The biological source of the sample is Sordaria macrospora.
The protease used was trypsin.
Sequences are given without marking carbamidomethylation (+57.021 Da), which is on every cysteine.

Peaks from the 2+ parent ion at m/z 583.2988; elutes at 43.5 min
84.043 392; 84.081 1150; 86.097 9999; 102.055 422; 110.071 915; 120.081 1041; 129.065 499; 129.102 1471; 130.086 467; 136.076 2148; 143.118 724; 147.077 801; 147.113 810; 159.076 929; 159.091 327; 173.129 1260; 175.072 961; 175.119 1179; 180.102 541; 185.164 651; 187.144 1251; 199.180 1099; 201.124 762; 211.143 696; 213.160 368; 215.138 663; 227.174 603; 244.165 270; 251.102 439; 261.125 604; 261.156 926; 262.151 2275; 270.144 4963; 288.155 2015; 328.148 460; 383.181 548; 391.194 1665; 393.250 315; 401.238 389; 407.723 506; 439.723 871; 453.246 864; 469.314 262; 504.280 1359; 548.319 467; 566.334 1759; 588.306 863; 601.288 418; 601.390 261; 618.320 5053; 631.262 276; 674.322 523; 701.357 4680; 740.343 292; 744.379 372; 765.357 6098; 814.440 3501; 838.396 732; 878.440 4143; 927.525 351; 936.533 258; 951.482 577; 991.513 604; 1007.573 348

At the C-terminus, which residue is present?
R = arginine.

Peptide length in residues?
10 amino acid residues.

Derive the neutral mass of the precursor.
Subtract 1.00728 from the m/z and multiply the result by 2: 1164.583 Da.

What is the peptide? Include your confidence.
SSLLM(ox)NLESR
Confidence: very strong

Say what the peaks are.
y1: 175.119
y2: 262.151
y3: 391.194
y4: 504.280
y5: 618.320
y6: 765.357
y6++: 383.181
y7: 878.440
y7++: 439.723
b2: 175.072
b3: 288.155
b4: 401.238
y5-NH3: 601.288
y6-CH4SO: 701.357
y7-CH4SO: 814.440
y7-CH4SO++: 407.723
y8-CH4SO: 927.525
b3-H2O: 270.144
a2: 147.077
SL-CO internal: 173.129
LL-CO internal: 199.180
SL internal: 201.124
LL internal: 227.174
LM(ox) internal: 261.125
immonium L/I: 86.097
immonium E: 102.055